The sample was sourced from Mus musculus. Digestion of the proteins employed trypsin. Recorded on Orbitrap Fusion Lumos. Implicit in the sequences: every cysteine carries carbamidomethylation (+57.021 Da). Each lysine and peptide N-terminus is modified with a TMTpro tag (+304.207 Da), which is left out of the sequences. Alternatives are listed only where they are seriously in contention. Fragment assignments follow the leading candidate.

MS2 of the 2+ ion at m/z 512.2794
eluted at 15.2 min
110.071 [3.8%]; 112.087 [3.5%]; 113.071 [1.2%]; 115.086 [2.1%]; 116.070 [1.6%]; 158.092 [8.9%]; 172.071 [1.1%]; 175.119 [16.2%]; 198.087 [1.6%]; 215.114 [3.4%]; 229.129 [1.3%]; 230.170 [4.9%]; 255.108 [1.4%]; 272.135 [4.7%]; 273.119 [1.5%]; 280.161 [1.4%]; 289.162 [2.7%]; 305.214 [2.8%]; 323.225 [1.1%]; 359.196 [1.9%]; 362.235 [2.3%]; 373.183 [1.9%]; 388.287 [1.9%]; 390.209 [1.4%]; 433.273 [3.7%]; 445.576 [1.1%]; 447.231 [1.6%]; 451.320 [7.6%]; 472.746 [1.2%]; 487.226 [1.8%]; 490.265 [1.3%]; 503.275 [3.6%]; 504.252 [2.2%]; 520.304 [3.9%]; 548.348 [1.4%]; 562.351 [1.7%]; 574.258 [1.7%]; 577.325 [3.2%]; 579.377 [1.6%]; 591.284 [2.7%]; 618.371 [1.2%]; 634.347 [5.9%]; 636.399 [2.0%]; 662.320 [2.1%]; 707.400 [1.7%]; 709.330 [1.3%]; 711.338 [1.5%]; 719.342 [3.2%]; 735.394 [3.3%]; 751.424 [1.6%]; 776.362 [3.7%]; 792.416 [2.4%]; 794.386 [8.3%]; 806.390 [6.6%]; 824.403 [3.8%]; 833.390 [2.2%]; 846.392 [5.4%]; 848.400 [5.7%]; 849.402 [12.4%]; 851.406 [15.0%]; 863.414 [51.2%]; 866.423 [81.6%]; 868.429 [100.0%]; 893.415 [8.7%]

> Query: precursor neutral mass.
The calculation (m/z − 1.00728) × 2 returns 1022.544 Da.

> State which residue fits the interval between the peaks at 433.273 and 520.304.
The match is serine (S): gap 87.031, residue mass 87.032.

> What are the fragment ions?
175.12 y1
289.16 y3
390.21 y4
447.23 y5
504.25 y6
591.28 y7
662.32 y8
362.24 b1
433.27 b2
520.30 b3
577.33 b4
634.35 b5
735.39 b6
792.42 b7
158.09 y1-NH3
215.11 y2-NH3
272.14 y3-NH3
373.18 y4-NH3
487.23 y6-NH3
574.26 y7-NH3
707.40 a6
503.28 prec-H2O²⁺
112.09 immonium R-NH3
305.21 tag ion

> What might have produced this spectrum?
- GASGGTGGR, 99%